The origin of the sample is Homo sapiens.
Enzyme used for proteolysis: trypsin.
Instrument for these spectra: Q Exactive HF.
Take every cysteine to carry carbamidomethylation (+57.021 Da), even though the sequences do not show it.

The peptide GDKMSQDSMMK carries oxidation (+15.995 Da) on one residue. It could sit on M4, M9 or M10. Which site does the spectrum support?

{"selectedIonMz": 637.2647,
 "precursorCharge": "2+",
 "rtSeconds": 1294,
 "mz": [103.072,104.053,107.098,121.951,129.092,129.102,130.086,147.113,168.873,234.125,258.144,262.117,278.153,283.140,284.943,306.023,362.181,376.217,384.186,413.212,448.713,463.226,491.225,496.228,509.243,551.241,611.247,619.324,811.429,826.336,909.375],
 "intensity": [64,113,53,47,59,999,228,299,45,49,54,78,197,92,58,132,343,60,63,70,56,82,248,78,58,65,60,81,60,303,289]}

M4 fits y4 at 496.228, y5 at 611.247 and y7 at 826.336; the alternative, M9, fails to. y2 at 278.153, y4 at 496.228 and y7 at 826.336 can be explained by M4 but not by M10. The modification lies on M4, hence GDKM[Oxidation]SQDSMMK.

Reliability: almost certain
Marked peaks: 147.113 y1 | 278.153 y2 | 496.228 y4 | 611.247 y5 | 826.336 y7 | 551.241 y9 2+ | 129.102 y1-H2O | 130.086 y1-NH3 | 909.375 y8-CH4SO | 283.140 b3-H2O | 384.186 b4-CH4SO | 491.225 int. KM[Oxidation]SQ | 104.053 imm M